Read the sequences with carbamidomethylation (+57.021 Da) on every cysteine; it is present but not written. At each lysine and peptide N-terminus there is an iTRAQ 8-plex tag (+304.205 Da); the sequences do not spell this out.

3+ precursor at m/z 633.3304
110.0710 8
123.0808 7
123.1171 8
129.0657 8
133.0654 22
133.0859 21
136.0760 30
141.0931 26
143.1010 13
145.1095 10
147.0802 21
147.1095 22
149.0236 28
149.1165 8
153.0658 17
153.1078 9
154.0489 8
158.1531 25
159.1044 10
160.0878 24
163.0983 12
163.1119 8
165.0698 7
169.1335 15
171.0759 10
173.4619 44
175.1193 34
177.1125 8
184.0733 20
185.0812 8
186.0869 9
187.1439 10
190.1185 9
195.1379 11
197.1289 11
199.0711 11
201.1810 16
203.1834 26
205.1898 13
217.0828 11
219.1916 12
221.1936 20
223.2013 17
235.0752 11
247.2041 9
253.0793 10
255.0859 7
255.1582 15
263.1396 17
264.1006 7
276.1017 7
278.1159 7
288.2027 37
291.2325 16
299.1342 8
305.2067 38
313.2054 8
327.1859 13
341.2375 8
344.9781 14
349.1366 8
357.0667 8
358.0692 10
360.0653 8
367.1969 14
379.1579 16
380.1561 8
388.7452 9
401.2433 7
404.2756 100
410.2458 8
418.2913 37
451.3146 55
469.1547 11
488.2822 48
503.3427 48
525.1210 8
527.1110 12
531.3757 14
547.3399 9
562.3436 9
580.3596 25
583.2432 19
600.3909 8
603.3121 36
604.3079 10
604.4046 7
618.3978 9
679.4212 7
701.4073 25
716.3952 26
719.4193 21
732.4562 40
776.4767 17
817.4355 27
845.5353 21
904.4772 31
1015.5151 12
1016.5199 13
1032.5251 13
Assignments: {"y1": 175.1193, "y2": 288.2027, "b1": 404.2756, "y4": 488.2822, "b2": 503.3427, "y5": 603.3121, "a3": 604.4046, "b4-H2O": 701.4073, "y6": 716.3952, "b4": 719.4193, "y7": 817.4355, "y8": 904.4772, "y9-NH3": 1015.5151, "y9-NH3 M+1": 1016.5199, "y9": 1032.5251}
Match: VVESM[Oxidation]QSTLDAEIR
How sure: near certain
Lower-ranked matches: -
Chemical formula: C72[13C]7H136N21[15N]O29S
Mass error: -4.0 ppm

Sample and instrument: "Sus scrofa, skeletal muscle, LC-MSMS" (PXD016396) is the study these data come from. This sample is of Sus scrofa domesticus origin. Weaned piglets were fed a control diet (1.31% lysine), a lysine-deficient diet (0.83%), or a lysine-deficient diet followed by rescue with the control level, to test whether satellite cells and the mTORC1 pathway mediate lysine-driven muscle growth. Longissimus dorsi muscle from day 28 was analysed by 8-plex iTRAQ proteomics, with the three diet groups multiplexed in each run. Recorded for this sample: run type: fraction series; strain: Duroc x Landrace x Large White crossbred; material: longissimus dorsi skeletal muscle; multiplexed diets: control (1.31% lysine), lysine deficiency (0.83% lysine), lysine rescue, pooled reference; fraction: 8. For digestion, trypsin was used. Acquired on Orbitrap Fusion with HCD.